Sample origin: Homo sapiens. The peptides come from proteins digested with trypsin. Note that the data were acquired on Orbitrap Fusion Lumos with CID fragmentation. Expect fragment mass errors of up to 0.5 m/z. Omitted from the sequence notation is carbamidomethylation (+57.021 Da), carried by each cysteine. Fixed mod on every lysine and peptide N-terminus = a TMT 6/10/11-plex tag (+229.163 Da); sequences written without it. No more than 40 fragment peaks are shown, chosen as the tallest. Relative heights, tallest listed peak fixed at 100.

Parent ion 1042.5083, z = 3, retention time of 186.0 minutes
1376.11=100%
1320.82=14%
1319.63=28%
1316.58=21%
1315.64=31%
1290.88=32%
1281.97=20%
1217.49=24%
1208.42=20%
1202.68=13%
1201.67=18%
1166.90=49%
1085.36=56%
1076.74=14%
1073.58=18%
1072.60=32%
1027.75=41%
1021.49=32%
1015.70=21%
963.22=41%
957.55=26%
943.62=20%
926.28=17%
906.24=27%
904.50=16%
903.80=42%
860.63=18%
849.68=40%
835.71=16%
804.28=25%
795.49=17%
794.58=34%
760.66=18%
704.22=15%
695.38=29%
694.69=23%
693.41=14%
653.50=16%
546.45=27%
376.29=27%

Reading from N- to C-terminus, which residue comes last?
K (lysine).

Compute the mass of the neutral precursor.
Neutral mass: 3124.503 Da; formula: (m/z − 1.00728) × 3.

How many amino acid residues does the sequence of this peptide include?
A total of 22 residues.

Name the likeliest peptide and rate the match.
LEHFGISEYTMCLNEDYTM[Oxidation]GLK (confident)

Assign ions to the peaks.
y1 (376.29); y3 (546.45); y4 (693.41); y5 (794.58); y6 (957.55); y7 (1072.60); y8 (1201.67); y9 (1315.64); y12++ (860.63); b9++ (653.50); b10++ (704.22); b12++ (849.68); b13++ (906.24); b14++ (963.22); b15++ (1027.75); b16++ (1085.36); b17++ (1166.90); b18++ (1217.49); b19++ (1290.88); b21++ (1376.11); b11-H2O++ (760.66); y7 M+1 (1073.58); y8 M+1 (1202.68); y9 M+1 (1316.58)